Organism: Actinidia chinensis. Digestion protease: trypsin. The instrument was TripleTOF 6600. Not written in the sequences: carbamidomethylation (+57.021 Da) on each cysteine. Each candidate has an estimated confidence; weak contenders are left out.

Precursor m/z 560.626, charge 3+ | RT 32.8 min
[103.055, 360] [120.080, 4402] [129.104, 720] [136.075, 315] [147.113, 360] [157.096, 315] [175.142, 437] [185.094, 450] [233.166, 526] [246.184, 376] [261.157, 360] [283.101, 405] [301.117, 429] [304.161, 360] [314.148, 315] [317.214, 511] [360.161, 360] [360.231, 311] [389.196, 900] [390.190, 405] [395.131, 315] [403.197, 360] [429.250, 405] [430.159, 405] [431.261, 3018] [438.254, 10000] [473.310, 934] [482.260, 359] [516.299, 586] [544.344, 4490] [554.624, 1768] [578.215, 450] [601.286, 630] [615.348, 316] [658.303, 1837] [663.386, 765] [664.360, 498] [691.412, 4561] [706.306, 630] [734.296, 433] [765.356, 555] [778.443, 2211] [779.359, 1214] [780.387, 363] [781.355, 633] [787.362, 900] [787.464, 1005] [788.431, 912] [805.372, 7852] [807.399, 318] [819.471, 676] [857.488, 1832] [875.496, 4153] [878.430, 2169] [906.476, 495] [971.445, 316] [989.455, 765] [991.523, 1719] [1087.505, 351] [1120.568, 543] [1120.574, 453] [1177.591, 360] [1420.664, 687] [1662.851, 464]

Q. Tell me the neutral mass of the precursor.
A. Applying (m/z − 1.00728) × 3 yields 1678.856 Da.

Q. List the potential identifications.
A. VKDEEGFPSFALVNK (0.99)

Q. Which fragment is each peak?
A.
120.080 Imm-F
129.104 y1-18
147.113 y1
261.157 y2
360.231 y3
403.197 b7^2
429.250 y8-18^2
438.254 y8^2
473.310 y4
544.344 y5
554.624 precursor-18^3
601.286 b5
615.348 internal PSFALV
658.303 b6
691.412 y6
778.443 y7
787.362 b7-18
805.372 b7
857.488 y8-18
875.496 y8
971.445 b9-18
989.455 b9

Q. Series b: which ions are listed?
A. b5, b6, b7 and b9.

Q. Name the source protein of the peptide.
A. DNA-directed RNA polymerase II subunit like (CEY00_Acc14354, A0A2R6QRJ7), residues 207 to 221; number of other genes with the same peptide: 2.

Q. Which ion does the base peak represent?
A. m/z 438.254 is labelled y8^2, which refers to the last 8 residues (PSFALVNK), charge 2+.

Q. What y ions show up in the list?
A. y1, y2, y3, y4, y5, y6, y7 and y8.